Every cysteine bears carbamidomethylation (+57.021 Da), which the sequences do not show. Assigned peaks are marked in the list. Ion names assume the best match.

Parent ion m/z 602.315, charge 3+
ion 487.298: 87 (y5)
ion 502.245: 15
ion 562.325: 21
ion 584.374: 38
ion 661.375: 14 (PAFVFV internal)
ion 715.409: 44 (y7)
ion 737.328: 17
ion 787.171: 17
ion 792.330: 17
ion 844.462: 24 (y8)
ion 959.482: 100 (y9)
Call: NAPAFVFVDEIDAIAGR
How sure: 90%
Mods: none | Molecular formula: C82H125N21O25 | Intensity explained: 68% | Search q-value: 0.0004 | Residues the ladder does not order: N1-V8, I11-D12, A13-R17

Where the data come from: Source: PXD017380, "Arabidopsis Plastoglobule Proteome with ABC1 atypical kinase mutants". The sample material stems from Arabidopsis thaliana. Conditions of this sample: strain: Col-0; time: 2.5 weeks growth; medium: soil, 16 hour photoperiod. Enzyme: trypsin. Mass spectrometer used: Q Exactive.